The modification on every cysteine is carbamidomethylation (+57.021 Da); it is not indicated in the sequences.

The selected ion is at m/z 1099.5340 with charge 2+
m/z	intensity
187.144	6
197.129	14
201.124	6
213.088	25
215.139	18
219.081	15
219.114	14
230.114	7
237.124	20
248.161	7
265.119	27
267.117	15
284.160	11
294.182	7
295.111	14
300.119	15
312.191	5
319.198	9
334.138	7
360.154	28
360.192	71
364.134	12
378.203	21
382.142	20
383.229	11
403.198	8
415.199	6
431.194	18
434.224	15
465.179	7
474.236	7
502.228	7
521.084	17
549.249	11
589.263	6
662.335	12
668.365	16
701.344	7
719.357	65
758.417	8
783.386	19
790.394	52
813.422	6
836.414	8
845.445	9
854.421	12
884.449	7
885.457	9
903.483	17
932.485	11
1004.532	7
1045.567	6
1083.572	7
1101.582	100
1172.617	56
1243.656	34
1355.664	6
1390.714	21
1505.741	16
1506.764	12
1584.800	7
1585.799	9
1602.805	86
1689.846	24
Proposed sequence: ITYMSPDFAAPTLAGLDDATK (confident, 99%)
Modified residues: none | Molecular formula: C98H152N22O33S | Calculated monoisotopic mass: 2197.0613 Da | Mass error: -3.6 ppm | Explained intensity: 83% | Cleavages seen: 18 of 20 | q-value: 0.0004 | Neutral mass: 2197.053 Da | Order not fixed by the main ion series: I1-T2, T20-K21
Assigned peaks: y2 at 248.16, y3 at 319.20, y4 at 434.22, y5 at 549.25, y6 at 662.34, y7 at 719.36, y8 at 790.39, y9 at 903.48, y10 at 1004.53, y11 at 1101.58, y12 at 1172.62, y13 at 1243.66, y14 at 1390.71, y15 at 1505.74, y16 at 1602.81, y17 at 1689.85, b2 at 215.14, b3 at 378.20, y7-H2O at 701.34, y11-H2O at 1083.57, y16-H2O at 1584.80, y17-H2O 2+ at 836.41, b2-H2O at 197.13, b3-H2O at 360.19, a2 at 187.14, int(PD) at 213.09, int(MS) at 219.08, int(FA) at 219.11, int(TY-CO) at 237.12, int(TY) at 265.12, int(YM-CO) at 267.12, int(PTL-H2O) at 294.18, int(YM) at 295.11, int(SPD) at 300.12, int(PTL) at 312.19, int(DFA) at 334.14, int(PDF) at 360.15, int(YMS-H2O) at 364.13, int(YMS) at 382.14, int(APTL) at 383.23, int(PDFA) at 431.19, int(PDFAA) at 502.23, y16-H2O M+1 at 1585.80

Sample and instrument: Protease: trypsin. MS2 spectra: HCD, acquired on Q Exactive HF.